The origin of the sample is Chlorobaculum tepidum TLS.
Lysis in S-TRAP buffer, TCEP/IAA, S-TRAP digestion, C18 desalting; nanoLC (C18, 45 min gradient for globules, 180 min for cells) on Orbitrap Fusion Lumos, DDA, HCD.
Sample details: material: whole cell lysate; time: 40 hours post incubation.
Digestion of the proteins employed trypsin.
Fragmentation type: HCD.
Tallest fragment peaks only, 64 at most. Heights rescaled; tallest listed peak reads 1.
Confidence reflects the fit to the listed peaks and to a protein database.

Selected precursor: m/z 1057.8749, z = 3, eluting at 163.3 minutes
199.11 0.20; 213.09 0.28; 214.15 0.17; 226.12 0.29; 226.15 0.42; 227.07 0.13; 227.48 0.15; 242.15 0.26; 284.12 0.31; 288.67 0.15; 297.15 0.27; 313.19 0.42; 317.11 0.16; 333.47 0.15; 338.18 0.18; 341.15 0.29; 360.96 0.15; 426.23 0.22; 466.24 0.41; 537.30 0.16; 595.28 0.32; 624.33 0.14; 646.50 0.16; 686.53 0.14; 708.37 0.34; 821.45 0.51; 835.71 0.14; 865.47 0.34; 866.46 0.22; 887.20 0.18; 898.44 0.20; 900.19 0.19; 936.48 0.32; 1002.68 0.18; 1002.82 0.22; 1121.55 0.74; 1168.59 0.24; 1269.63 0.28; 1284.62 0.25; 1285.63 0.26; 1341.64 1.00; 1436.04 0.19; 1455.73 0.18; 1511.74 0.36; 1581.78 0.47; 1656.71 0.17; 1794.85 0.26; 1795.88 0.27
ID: QIALQLDTPQAPTPDAGIGYGQDLLEQYR (high)
Monoisotopic mass: 3170.5884 Da
Precursor mass error: +4.6 ppm
Intensity explained: 63%
Source protein: Uncharacterized protein (CT1940, Q8KB51)
Taxon: Chlorobaculum tepidum
Measured neutral mass: 3170.603 Da
Order taken from the database: Q1-I2, L4-T13, P14-A16, G17-I18, G21-Q22, Y28-R29
Annotation:
ion	m/z
internal TP	199.11
internal PD	213.09
a2	214.15
internal PQ	226.12
b2	242.15
internal PDA	284.12
internal PQA	297.15
b3	313.19
y2	338.18
internal PDAG	341.15
y3	466.24
b5-17	537.30
y4	595.28
y5	708.37
y6	821.45
b8-18	865.47
b8-17	866.46
y7	936.48
y9	1121.55
y10	1284.62
y10 isotope	1285.63
y11	1341.64
y13	1511.74
y16	1794.85